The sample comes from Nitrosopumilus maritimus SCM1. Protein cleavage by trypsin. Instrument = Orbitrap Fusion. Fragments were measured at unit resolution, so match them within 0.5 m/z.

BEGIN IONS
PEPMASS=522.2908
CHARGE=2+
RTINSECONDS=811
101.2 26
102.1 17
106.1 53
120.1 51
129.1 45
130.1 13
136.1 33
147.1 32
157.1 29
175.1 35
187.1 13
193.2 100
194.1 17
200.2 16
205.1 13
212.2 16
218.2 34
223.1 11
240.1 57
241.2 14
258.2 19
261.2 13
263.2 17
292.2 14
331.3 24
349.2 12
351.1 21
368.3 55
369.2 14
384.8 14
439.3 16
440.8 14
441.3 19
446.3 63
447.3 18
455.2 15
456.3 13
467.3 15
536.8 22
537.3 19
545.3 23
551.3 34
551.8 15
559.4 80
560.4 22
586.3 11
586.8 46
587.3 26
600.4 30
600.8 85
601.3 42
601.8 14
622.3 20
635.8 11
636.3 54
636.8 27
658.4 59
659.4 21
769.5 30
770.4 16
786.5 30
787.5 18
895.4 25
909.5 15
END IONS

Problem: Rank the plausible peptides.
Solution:
- EQQVIDIAK (confidence 99%)

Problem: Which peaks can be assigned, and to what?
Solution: [(147.1, "y1"), (218.2, "y2"), (331.3, "y3"), (446.3, "y4"), (559.4, "y5"), (658.4, "y6"), (786.5, "y7"), (258.2, "b2"), (129.1, "y1-H2O"), (200.2, "y2-H2O"), (240.1, "b2-H2O"), (368.3, "b3-H2O"), (467.3, "b4-H2O"), (447.3, "y4 M+1"), (560.4, "y5 M+1"), (659.4, "y6 M+1"), (787.5, "y7 M+1")]